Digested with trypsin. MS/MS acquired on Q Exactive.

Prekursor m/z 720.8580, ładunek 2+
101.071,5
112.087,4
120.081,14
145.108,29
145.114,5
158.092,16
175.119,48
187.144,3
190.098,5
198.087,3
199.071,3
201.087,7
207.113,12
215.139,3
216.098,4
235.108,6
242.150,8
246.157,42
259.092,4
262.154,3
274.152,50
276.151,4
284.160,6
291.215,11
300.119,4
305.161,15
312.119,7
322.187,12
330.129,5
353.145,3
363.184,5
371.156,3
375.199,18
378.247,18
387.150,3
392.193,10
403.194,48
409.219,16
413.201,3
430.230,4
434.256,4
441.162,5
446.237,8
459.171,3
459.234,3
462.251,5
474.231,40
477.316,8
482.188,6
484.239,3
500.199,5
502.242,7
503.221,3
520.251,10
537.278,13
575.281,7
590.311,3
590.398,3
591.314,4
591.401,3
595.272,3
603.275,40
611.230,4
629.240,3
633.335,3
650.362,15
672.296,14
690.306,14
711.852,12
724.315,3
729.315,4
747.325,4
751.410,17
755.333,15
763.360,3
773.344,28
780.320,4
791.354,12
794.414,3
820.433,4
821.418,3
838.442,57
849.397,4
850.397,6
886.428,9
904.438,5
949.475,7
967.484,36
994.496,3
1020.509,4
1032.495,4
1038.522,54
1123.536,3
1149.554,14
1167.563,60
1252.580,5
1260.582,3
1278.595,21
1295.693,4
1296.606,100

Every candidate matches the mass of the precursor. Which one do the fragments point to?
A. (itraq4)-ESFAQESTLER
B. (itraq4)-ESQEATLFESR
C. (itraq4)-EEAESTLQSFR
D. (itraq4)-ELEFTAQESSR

Candidate C.

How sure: 0.99
Marked peaks:
101.071: Q immonium
112.087: R-NH3 immonium
120.081: F immonium
145.108: whole tag
158.092: y1-NH3
175.119: y1
187.144: int TL-CO
198.087: int QS-H2O
201.087: int EA
207.113: int SF-CO
215.139: int TL
216.098: int QS
235.108: int SF
242.150: int LQ
246.157: a1
274.152: b1
305.161: y2-NH3
312.119: int EAE-H2O
322.187: y2
330.129: int EAE
375.199: a2
392.193: y3-NH3
403.194: b2
409.219: y3
430.230: int STLQ
446.237: a3
474.231: b3
520.251: y4-NH3
537.278: y4
575.281: y10-H2O++
603.275: b4
633.335: y5-NH3
650.362: y5
672.296: b5-H2O
690.306: b5
711.852: p-H2O++
751.410: y6
763.360: a6
773.344: b6-H2O
791.354: b6
820.433: y7-H2O
821.418: y7-NH3
838.442: y7
886.428: b7-H2O
904.438: b7
949.475: y8-H2O
967.484: y8
1020.509: y9-H2O
1032.495: b8
1038.522: y9
1149.554: y10-H2O
1167.563: y10